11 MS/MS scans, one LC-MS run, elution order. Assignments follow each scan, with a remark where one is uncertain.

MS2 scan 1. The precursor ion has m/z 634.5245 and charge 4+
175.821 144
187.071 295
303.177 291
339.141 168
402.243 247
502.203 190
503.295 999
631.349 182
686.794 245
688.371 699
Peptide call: GSGHYNKNPC[+57.0215]QEC[+57.0215]EGEGQTVQR - 0.90
PTMs: carbamidomethylation on C10 and carbamidomethylation on C13 | Monoisotopic mass: 2534.0663 Da | Error: +1.0 ppm | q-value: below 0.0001 | Precursor neutral mass: 2534.069 Da
Identified fragments: 187.071: int(EG), 303.177: y2, 339.141: b4, 402.243: y3, 502.203: b5, 503.295: y4, 631.349: y5, 686.794: b12++, 688.371: y6

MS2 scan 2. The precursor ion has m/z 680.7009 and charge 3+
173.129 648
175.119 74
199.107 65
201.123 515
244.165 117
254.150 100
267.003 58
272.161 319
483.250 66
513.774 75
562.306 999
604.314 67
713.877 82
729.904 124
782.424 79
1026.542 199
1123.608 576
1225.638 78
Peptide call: SLAASALTTTPPFHSVGVQR - 0.90
PTMs: none | Monoisotopic mass: 2039.0800 Da | Error: +0.4 ppm | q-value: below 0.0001 | Precursor neutral mass: 2039.081 Da
Identified fragments: 173.129: a2, 175.119: y1, 199.107: int(TP), 201.123: b2, 244.165: a3, 254.150: b3-H2O, 272.161: b3, 483.250: b6-H2O, 513.774: y9++, 562.306: y10++, 604.314: y11-NH3++, 713.877: y13++, 782.424: y7, 1026.542: y9, 1123.608: y10

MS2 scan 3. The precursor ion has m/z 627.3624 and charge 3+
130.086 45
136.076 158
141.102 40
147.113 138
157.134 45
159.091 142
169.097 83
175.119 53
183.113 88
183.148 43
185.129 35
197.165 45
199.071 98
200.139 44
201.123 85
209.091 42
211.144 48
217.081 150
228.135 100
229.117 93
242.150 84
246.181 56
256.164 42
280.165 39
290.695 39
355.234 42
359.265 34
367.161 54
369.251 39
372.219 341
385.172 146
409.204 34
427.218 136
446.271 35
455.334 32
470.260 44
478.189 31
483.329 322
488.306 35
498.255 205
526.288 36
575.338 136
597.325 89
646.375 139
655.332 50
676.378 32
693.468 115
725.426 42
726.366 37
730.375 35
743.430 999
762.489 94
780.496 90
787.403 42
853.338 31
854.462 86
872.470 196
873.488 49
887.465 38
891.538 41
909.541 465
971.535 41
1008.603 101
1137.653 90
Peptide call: KIQIPLSEVEPASEIVK - 0.99
PTMs: none | Monoisotopic mass: 1879.0666 Da | Error: -0.7 ppm | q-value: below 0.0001 | Precursor neutral mass: 1879.065 Da
Identified fragments: 130.086: y1-NH3, 141.102: int(PA-CO), 147.113: y1, 169.097: int(PA), 183.113: int(LS-H2O), 183.148: int(IP-CO), 199.071: int(SE-H2O), 201.123: int(LS), 211.144: int(IP), 217.081: int(SE), 229.117: int(EV), 242.150: int(IQ), 246.181: y2, 290.695: b5++, 355.234: int(IQI), 359.265: y3, 372.219: y7++, 385.172: int(EPAS), 427.218: int(PLSE), 446.271: b8-H2O++, 455.334: a4, 483.329: b4, 488.306: y4, 498.255: int(PASEI), 526.288: int(PLSEV), 575.338: y5, 597.325: int(PASEIV), 646.375: y6, 655.332: int(PLSEVE), 693.468: b6, 725.426: y7-H2O, 743.430: y7, 762.489: b7-H2O, 780.496: b7, 854.462: y8-H2O, 872.470: y8, 891.538: b8-H2O, 909.541: b8, 971.535: y9, 1008.603: b9, 1137.653: b10

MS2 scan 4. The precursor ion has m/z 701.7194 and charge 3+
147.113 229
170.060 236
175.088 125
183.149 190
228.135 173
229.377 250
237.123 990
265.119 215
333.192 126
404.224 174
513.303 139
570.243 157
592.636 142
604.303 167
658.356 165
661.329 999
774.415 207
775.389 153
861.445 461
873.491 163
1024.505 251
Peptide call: GKDVLPIGVSIYSLGAEGTAR - 0.90
PTMs: none | Monoisotopic mass: 2102.1372 Da | Error: -0.4 ppm | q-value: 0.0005 | Precursor neutral mass: 2102.136 Da
Identified fragments: 404.224: y4, 513.303: b5, 604.303: y6, 661.329: y7, 774.415: y8, 861.445: y9, 1024.505: y10

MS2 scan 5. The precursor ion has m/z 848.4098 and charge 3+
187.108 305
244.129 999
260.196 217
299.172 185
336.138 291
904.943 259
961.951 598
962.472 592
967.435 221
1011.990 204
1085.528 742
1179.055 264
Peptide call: SVGMFVNFTDDSYRPTYTTTLK - 0.60
Precursor neutral mass: 2542.208 Da
Identified fragments: 187.108: b2, 244.129: b3, 260.196: y2, 336.138: int(GMF), 904.943: y15++, 961.951: y16++, 1179.055: y20++

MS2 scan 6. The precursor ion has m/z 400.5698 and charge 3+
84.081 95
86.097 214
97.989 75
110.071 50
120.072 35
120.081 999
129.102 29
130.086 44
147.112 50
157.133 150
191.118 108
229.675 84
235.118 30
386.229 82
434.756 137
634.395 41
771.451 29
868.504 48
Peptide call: FALPHFNLLK - 0.90
PTMs: none | Monoisotopic mass: 1198.6863 Da | Error: +1.1 ppm | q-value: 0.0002 | Precursor neutral mass: 1198.688 Da
Identified fragments: 84.081: imm(K-NH3), 86.097: imm(L/I), 110.071: imm(H), 120.081: imm(F), 129.102: y1-H2O, 130.086: y1-NH3, 147.112: y1, 191.118: a2, 235.118: int(PH), 386.229: y6++, 434.756: y7++, 634.395: y5, 771.451: y6, 868.504: y7

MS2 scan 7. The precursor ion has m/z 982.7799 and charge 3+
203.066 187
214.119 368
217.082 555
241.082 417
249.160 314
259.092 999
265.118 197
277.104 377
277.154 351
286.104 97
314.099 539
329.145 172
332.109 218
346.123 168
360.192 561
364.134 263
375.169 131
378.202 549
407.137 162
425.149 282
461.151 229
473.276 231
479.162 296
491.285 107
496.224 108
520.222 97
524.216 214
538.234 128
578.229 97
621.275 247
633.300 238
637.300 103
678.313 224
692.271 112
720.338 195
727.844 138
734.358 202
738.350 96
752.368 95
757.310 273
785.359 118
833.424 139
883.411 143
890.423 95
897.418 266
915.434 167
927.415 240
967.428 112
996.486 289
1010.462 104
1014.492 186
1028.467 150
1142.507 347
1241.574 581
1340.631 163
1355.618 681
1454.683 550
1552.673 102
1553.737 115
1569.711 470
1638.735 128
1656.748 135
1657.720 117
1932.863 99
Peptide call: LYTLC[+57.0215]TYVPC[+57.0215]TNFHGLTNVNVDSEE - 0.90
PTMs: carbamidomethylation on C5 and carbamidomethylation on C10 | Monoisotopic mass: 2945.3212 Da | Error: -1.1 ppm | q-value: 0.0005 | Precursor neutral mass: 2945.318 Da
Identified fragments: 249.160: a2, 259.092: y2-H2O, 277.104: y2, 277.154: b2, 314.099: int(DSE-H2O), 329.145: int(NVD), 332.109: int(DSE), 346.123: y3-H2O, 360.192: b3-H2O, 364.134: y3, 375.169: int(TLC[+57.0215]), 378.202: b3, 407.137: int(C[+57.0215]TY-H2O), 425.149: int(C[+57.0215]TY), 461.151: y4-H2O, 473.276: b4-H2O, 479.162: y4, 491.285: b4, 520.222: int(YVPC[+57.0215]), 524.216: int(C[+57.0215]TYV), 538.234: int(YTLC[+57.0215]), 578.229: y5, 633.300: b5-H2O, 692.271: y6, 734.358: b6-H2O, 752.368: b6, 757.310: int(PC[+57.0215]TNFH), 897.418: b7-H2O, 915.434: b7, 996.486: b8-H2O, 1014.492: b8, 1657.720: y15-H2O, 1932.863: y17

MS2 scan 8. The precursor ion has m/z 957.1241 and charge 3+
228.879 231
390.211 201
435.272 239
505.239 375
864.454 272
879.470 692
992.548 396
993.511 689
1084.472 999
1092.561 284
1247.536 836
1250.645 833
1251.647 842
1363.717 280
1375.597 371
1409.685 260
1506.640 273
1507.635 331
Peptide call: TASAHNALLISNGLMQYGTTC[+57.0215]DDFLR - 0.90
PTMs: carbamidomethylation on C21 | Monoisotopic mass: 2868.3535 Da | Error: -1.0 ppm | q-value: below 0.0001 | Precursor neutral mass: 2868.350 Da
Identified fragments: 435.272: y3, 879.470: b9, 992.548: b10, 1084.472: y9, 1247.536: y10, 1250.645: b13, 1251.647: b13 isotope, 1363.717: b14, 1375.597: y11, 1506.640: y12, 1507.635: y12 isotope

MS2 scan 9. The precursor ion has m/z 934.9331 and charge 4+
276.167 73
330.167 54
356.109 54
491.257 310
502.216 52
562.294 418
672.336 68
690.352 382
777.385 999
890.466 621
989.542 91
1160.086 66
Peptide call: TVEEDENEDVEEDSTGIEEKDIELVISQANTTR - 0.90
PTMs: none | Monoisotopic mass: 3735.6970 Da | Error: +1.7 ppm | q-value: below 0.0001 | Precursor neutral mass: 3735.703 Da
Identified fragments: 276.167: y2, 330.167: b3, 491.257: y4, 502.216: int(EEKD), 562.294: y5, 672.336: y6-H2O, 690.352: y6, 777.385: y7, 890.466: y8, 989.542: y9, 1160.086: y21++

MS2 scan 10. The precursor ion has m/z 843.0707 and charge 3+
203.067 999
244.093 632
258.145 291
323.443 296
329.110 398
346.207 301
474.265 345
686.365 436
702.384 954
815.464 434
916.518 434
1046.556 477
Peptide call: SDSGIDQMYEDKIETLIDQAQK - 0.90
PTMs: none | Monoisotopic mass: 2526.1796 Da | Error: +4.2 ppm | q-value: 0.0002 | Precursor neutral mass: 2526.190 Da
Identified fragments: 203.067: b2, 244.093: int(DQ), 258.145: y2-NH3, 329.110: b4-H2O, 346.207: y3, 474.265: y4, 702.384: y6, 815.464: y7, 916.518: y8

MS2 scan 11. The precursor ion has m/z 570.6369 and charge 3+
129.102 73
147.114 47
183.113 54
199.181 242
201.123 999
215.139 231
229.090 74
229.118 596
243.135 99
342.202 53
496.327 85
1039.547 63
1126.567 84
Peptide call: DLLLESADDLEHIVK - 0.90
PTMs: none | Monoisotopic mass: 1708.8883 Da | Error: +0.3 ppm | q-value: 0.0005 | Precursor neutral mass: 1708.889 Da
Identified fragments: 129.102: y1-H2O, 147.114: y1, 201.123: a2, 215.139: int(LE-CO), 229.118: b2, 243.135: int(LE), 342.202: b3, 496.327: y4, 1039.547: y9, 1126.567: y10

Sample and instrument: The sample derives from Caenorhabditis elegans. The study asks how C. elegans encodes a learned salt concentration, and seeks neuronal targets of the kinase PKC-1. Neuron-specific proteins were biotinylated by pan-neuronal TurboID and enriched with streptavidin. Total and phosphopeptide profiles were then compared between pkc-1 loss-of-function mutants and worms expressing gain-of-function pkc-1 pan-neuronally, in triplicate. The sample: material: whole animals, neuronal proteins labelled by TurboID; genotype: pan-neuronal pkc-1(A160E) gain of function; pan-neuronal TurboID; time: young adult; extract: streptavidin-enriched proteins, total peptides. Proteins were digested with trypsin. MS2 spectra: HCD, acquired on Q Exactive HF.